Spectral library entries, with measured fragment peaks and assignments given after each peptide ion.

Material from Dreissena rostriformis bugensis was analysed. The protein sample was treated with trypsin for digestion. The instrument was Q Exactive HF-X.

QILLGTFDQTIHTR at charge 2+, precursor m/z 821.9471
101.071 9 a1
110.072 25 imm(H)
120.081 11 imm(F)
129.066 8
129.102 35
130.086 8
136.076 36
147.113 16
159.091 9
169.134 15
175.119 20 y1
183.149 13
196.145 28
197.129 31
199.181 11 int IL-CO
203.067 7
210.025 12
211.143 10
213.660 8
214.155 83 a2
224.140 23 b2-H2O
225.123 8 b2-NH3
227.175 9 int IL
242.150 61 b2
261.126 7
276.167 17 y2
337.224 27 b3-H2O
338.210 19 b3-NH3
355.235 43 b3
410.711 8
410.770 7
413.229 23 y3
465.178 11
526.306 12 y4
576.257 11
578.259 8
588.292 8 y10 2+
588.795 8 y10 2+ M+1
627.359 8 y5
701.363 8
722.340 11
738.390 8 y6-NH3
755.418 35 y6
804.410 8
809.397 7
812.946 15 p-H2O 2+
870.443 22 y7
871.430 12
986.517 9
987.526 13
998.476 8
1005.441 8
1017.509 24 y8
1100.585 10
1118.556 27 y9
1157.568 13 y10-H2O
1161.516 7
1175.581 100 y10
1177.574 12
1270.660 7 y11-H2O
1288.666 58 y11
1401.757 31 y12
1402.742 26
1403.767 10
Est. probability: 99%

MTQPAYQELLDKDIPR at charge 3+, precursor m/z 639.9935
101.071 83 imm(Q)
104.053 53 imm(M)
110.072 51
120.081 64
129.102 83
136.076 65 imm(Y)
141.102 16 int PA-CO
147.112 22
160.079 44
169.097 46 int PA
171.112 20
173.056 47
175.120 39 y1
201.123 19
205.100 23 a2
215.084 29 b2-H2O
215.139 18
216.098 14
223.155 22
226.118 30 int QP
230.114 17 int TQ
233.094 17 b2
233.165 22
235.144 15
240.097 14
242.149 26
244.093 100
251.150 29
272.172 35 y2
294.181 17
332.159 19 int PAY
343.144 28 b3-H2O
385.255 63 y3
500.284 24 y4
556.628 20
589.259 19 int PAYQE
605.326 14 y10-NH3 2+
613.841 15 y10 2+
628.381 46 y5
660.339 28
663.351 14
687.367 40
695.368 32 y11 2+
702.341 15 int PAYQEL
730.888 29 y12 2+
743.406 58 y6
778.374 18
779.417 92 y13 2+
794.368 21
829.451 15
834.438 19 y14-H2O 2+
834.937 31 y14-NH3 2+
850.454 15
851.471 31
856.487 39 y7
891.457 18
921.495 15
922.510 48
923.493 15
929.487 14
969.575 37 y8
1035.585 14
1098.613 42 y9
1226.668 15 y10
Est. probability: 99%

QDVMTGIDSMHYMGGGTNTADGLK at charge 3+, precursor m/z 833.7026
101.071 25 a1
104.053 33 imm(M)
110.072 60 imm(H)
129.102 34 y1-H2O
130.086 15 y1-NH3
136.076 16 imm(Y)
143.118 29 int GI-CO
147.113 35 y1
171.113 22 int GI
181.061 19
186.088 16
187.108 16
198.087 20
216.098 23 a2
226.082 46 b2-H2O
226.118 15
227.066 31 b2-NH3
233.094 13 int MT
244.093 100 b2
261.155 12
285.156 35
298.138 24
301.127 12 int HY
317.218 73 y3
325.151 29 b3-H2O
326.133 48 b3-NH3
343.161 90 b3
381.176 30
432.244 28 y4
436.231 14
467.262 18
503.287 18 y5
540.212 15
558.221 12 b5-NH3
599.250 23 b11-H2O 2+
604.331 13 y6
641.270 14
711.325 26 y14 2+
742.318 16
804.325 15
820.360 14 y16 2+
842.364 13 b8-H2O
875.405 22
876.435 20 y9
877.878 17 y17 2+
905.382 14
929.399 13 b9-H2O
933.468 19 y10
962.930 33 y19 2+
988.496 14
990.484 86 y11
1013.449 33 y20 2+
1036.411 14
1060.438 17 b10-H2O
1078.971 19 y21 2+
1081.505 40
1082.508 83
1117.518 23
1121.524 76 y12
1270.629 15
1282.621 21
1284.590 59 y13
1381.680 14
1421.651 19 y14
Est. probability: 99%

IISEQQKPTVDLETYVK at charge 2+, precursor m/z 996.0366
101.071 11 imm(Q)
126.054 12
129.102 56 y1-H2O
130.086 13 y1-NH3
136.076 26 imm(Y)
138.055 17
147.112 30 y1
168.065 12
175.119 12
186.077 11
199.180 39 a2
204.087 31
217.083 14 int SE
227.175 32 b2
234.107 9
239.149 11
240.134 19
246.181 20 y2
257.124 15 int QQ
257.159 12 int QK
314.205 8 b3
345.141 20 int SEQ
362.167 8
367.209 8
368.195 12
409.244 12 y3
410.234 7
413.204 11 int PTVD
425.234 9 b4-H2O
443.250 8 b4
458.223 9 int ISEQ
460.275 10
510.290 26 y4
526.283 8 int PTVDL
571.307 15 b5
586.283 8
655.320 12
699.358 16 b6
738.365 9
752.408 17 y6
766.405 13 y13-NH3 2+
768.378 8
783.423 13
839.425 7 y14 2+
867.445 9 y7
882.944 16 y15 2+
883.452 19 y15 2+ M+1
898.549 22
932.482 10
964.461 29
964.954 41
969.486 8
987.491 8
988.002 26
1095.476 17
1146.599 10 y10-H2O
1164.615 100 y10
1266.558 8
1289.789 10
1290.772 11
1292.708 19 y11
1404.741 9
1420.746 9 y12
1589.742 9
Est. probability: 99%